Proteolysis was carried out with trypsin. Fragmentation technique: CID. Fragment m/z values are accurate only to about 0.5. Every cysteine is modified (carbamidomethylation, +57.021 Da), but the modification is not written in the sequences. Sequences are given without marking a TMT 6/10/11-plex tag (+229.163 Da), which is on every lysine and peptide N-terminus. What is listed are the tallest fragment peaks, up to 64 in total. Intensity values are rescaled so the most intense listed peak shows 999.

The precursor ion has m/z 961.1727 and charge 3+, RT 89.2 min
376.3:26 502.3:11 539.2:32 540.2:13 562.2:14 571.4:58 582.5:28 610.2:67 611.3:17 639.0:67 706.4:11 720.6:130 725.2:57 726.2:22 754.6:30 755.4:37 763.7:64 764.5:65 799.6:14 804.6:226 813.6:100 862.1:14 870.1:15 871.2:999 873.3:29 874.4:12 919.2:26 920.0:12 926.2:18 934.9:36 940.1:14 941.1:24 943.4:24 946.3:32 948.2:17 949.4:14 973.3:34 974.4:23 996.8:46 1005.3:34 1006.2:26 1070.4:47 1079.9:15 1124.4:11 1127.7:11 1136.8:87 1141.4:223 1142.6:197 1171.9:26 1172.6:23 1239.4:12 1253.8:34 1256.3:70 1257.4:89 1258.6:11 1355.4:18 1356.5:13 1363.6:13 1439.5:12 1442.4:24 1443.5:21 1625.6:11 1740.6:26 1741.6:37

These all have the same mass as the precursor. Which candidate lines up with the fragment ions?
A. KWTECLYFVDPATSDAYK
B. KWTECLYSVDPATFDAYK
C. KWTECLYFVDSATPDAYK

The answer is B. Matched b and y fragment ions: 16 for A, 27 for B and 15 for C.

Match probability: 99%
Fragment ions: 871.2 -> b10(2+), 804.6 -> b9-H2O(2+) or b9-NH3(2+), 1141.4 -> y8, 720.6 -> b7(2+), 813.6 -> b9(2+), 1136.8 -> b15(2+), 1256.3 -> y9, 610.2 -> y3, 763.7 -> b8(2+), 725.2 -> y4, 755.4 -> b2-H2O, 973.3 -> y6, 1005.3 -> b13(2+), 539.2 -> y2, 1740.6 -> b10, 919.2 -> b11(2+), 1171.9 -> b16(2+), 1442.4 -> y11, 974.4 -> y6 13C, 726.2 -> y4 13C, 1443.5 -> y11 13C, 611.3 -> y3 13C, 540.2 -> y2 13C